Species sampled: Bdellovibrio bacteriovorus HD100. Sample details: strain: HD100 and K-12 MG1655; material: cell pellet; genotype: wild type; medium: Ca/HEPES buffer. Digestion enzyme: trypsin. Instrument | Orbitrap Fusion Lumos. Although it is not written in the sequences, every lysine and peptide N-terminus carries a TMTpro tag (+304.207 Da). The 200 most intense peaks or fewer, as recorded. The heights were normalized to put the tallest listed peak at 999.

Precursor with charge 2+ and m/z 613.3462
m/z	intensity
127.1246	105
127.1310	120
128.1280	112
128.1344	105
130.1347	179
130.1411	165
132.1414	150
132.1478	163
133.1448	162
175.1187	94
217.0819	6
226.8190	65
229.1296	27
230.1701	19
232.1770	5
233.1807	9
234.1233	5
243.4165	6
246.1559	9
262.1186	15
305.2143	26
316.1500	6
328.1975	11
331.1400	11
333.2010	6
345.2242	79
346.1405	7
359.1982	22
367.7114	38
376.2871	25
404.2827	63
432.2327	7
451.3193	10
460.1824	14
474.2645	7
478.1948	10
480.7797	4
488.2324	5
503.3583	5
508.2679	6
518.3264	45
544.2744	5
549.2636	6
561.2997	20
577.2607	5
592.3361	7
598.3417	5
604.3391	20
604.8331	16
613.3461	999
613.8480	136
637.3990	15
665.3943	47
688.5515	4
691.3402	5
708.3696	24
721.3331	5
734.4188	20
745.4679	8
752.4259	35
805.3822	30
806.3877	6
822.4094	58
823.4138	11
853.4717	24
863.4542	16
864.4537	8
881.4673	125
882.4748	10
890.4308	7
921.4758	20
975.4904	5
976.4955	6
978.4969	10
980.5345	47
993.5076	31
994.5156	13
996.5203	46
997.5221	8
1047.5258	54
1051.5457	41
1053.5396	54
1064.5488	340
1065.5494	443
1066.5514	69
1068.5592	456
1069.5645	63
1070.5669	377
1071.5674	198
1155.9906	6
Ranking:
- VNFSEVAR | 99%
Modifications: only the fixed ones
Calculated monoisotopic mass: 1224.6787 Da
Precursor error: -0.7 ppm
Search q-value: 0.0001
Protein match: S-adenosylmethionine synthase (metK, Q6MPK2)
Residues: 63-70
Observed mass: 1224.678 Da
Annotation: y1 at 175.1187; y2 at 246.1559; y3 at 345.2242; y4 at 474.2645; y5 at 561.2997; y6 at 708.3696; y7 at 822.4094; b1 at 404.2827; b2 at 518.3264; b3 at 665.3943; b4 at 752.4259; b5 at 881.4673; b6 at 980.5345; y2-NH3 at 229.1296; y3-NH3 at 328.1975; y5-NH3 at 544.2744; y6-NH3 at 691.3402; y7-NH3 at 805.3822; b4-H2O at 734.4188; b5-H2O at 863.4542; a1 at 376.2871; a3 at 637.3990; a5 at 853.4717; precursor-H2O++ at 604.3391; precursor-NH3++ at 604.8331; precursor++ at 613.3461; int(SEV) at 316.1500; int(NFSE) at 478.1948; cleaved tag at 305.2143; tag reporter at 127.1246; tag reporter at 127.1310; tag reporter at 128.1280; tag reporter at 128.1344; tag reporter at 130.1347; tag reporter at 130.1411; tag reporter at 132.1414; tag reporter at 132.1478; tag reporter at 133.1448; precursor++ isotope at 613.8480; y7-NH3 isotope at 806.3877; y7 isotope at 823.4138; b5-H2O isotope at 864.4537; b5 isotope at 882.4748